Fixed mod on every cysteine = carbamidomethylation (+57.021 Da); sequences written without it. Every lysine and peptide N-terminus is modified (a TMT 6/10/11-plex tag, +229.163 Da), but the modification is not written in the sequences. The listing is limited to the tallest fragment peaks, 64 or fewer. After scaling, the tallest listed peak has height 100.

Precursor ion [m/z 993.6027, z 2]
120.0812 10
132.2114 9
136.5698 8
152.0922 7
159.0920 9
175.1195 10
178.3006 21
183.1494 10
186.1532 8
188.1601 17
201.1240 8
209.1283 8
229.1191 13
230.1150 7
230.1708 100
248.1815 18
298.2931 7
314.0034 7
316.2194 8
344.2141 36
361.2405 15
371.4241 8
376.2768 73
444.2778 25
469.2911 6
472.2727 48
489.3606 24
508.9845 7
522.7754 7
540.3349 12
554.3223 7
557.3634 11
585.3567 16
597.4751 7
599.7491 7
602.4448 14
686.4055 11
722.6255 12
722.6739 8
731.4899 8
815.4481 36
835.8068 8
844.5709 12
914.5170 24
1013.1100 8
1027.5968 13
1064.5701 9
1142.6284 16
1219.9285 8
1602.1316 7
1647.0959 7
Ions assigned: 376.2768 [y(1)+ +K], 489.3606 [y(2)+ +I], 602.4448 [y(3)+ +L], 731.4899 [y(4)+ +E], 844.5709 [y(5)+ +L], 344.2141 [b(1)+ +N], 472.2727 [b(2)+ +Q], 585.3567 [b(3)+ +I], 686.4055 [b(4)+ +T], 815.4481 [b(5)+ +E], 914.5170 [b(6)+ +V], 1027.5968 [b(7)+ +L], 1142.6284 [b(8)+ +D], 316.2194 [a(1)+], 444.2778 [a(2)+], 557.3634 [a(3)+], 201.1240 [int(EV-CO)], 229.1191 [int(EV)], 230.1708 [intact tag]
Top hit: NQITEVLDLELIK
How sure: 99%
Mods: only the fixed ones
Monoisotopic mass: 1985.1814 Da
Share of listed intensity explained: 62%
Bond coverage: 12 of 12
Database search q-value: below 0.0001
Taxon: Mus musculus
Observed mass: 1985.191 Da

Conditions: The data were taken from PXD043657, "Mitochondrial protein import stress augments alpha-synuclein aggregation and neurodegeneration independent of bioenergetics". The sample originates from Mus musculus. Sample details: material: spinal cord, Triton X-100 insoluble fraction; extract: 0.5% Triton X-100 insoluble fraction. Digest: trypsin. Acquisition instrument: Orbitrap Fusion Lumos.